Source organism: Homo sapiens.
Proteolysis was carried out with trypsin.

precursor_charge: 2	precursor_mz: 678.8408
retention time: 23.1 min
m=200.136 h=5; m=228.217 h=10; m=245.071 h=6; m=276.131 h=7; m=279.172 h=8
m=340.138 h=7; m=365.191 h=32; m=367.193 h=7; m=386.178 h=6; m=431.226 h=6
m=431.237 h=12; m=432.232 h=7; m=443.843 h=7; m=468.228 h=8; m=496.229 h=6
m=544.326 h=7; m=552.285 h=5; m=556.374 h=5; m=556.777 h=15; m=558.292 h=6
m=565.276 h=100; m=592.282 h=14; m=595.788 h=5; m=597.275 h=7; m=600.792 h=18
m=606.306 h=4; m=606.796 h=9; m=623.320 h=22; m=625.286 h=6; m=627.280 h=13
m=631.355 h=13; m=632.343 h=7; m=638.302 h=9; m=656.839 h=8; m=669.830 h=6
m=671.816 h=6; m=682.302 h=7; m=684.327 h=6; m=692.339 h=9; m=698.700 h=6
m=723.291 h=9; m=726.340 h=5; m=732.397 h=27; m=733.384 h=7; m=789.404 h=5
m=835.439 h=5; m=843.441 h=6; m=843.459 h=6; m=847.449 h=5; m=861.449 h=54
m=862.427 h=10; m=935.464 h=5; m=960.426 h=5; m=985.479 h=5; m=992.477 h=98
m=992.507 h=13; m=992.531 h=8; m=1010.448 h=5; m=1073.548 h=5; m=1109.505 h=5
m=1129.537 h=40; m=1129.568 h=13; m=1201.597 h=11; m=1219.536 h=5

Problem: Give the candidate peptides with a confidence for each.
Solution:
* [+57.0215]-VAHMETSLGQAR (85%)

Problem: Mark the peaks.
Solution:
200.136,a2
365.191,b3
431.226,y8++
431.237,y4
496.229,b4
544.326,y5
565.276,y10++
592.282,y11-NH3++
600.792,y11++
625.286,b5
631.355,y6
669.830,precursor-H2O++
732.397,y7
843.441,y8-H2O
861.449,y8
992.477,y9
1129.537,y10

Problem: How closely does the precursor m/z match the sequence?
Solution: The expected m/z is 678.8381, making the error +4.0 ppm.